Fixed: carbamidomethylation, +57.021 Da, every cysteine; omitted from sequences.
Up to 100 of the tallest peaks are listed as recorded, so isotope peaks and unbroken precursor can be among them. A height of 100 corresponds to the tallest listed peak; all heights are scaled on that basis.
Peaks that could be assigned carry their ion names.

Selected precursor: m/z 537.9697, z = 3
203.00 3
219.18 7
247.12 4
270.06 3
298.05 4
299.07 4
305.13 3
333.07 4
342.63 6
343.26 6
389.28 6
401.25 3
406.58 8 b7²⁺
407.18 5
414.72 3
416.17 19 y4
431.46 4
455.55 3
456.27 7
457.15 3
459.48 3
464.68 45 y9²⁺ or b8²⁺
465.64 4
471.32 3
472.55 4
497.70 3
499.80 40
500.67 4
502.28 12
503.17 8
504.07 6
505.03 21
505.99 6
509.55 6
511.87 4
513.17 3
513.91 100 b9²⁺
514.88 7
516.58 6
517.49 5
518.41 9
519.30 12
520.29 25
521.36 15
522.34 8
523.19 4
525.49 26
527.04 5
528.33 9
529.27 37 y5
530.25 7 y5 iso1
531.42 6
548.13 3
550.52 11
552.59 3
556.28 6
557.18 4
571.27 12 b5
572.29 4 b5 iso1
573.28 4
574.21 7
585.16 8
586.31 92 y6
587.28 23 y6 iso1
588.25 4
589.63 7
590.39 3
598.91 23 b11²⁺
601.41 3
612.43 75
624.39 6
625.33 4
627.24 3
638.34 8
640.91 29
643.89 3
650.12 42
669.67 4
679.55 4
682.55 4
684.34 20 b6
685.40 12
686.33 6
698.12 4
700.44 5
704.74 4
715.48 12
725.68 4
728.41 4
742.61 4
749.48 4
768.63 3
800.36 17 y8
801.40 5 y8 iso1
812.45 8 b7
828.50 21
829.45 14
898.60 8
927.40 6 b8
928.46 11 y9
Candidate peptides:
1. KTLDLIQDVGLPDGK (0.99)
Monoisotopic mass: 1610.8879 Da | Measured neutral mass: 1610.887 Da

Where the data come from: Species: Ceratopteris richardii. Sample details: run type: fraction series; material: frond extract; extract: native extract, size exclusion chromatography. Proteolytic enzyme: trypsin. Note that the instrument was Orbitrap Fusion. Low-resolution MS/MS; allow 0.5 m/z on fragment masses.